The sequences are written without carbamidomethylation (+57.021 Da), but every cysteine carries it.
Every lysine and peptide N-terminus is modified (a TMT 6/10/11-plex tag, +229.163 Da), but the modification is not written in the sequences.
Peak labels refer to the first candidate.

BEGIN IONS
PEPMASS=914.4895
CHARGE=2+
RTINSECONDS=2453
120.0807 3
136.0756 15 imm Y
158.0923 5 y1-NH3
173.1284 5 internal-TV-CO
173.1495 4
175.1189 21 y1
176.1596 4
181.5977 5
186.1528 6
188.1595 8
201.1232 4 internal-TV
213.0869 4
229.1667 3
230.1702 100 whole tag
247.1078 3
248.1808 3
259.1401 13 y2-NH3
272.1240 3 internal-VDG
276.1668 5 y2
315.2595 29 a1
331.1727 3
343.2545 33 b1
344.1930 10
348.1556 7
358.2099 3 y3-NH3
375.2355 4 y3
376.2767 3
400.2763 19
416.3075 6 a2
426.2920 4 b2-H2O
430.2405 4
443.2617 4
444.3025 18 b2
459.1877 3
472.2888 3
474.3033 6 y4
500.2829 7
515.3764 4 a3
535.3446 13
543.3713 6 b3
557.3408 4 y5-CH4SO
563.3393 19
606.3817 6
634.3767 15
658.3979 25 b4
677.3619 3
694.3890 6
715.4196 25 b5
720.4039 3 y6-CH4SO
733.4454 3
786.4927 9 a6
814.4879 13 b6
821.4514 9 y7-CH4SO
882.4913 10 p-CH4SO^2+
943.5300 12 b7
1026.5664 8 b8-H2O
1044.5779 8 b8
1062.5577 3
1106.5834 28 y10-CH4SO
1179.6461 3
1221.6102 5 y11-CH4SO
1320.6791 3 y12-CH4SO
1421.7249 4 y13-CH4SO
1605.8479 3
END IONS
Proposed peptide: LTVDGVETYM[+15.9949]VVTR
Confidence: confident
Modifications: oxidation on M10; Formula: C77[13C]4H135N18[15N]O26S; Error: -0.4 ppm; Intensity explained: 71%; Bonds covered: 12 of 13; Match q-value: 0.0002; Residues the ladder does not order: Y9-M10

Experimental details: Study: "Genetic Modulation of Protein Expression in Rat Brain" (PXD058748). The sample was taken from Rattus norvegicus. The sample: material: whole brain. Digestion protease: trypsin. Note that the data were acquired on Orbitrap Fusion with HCD fragmentation.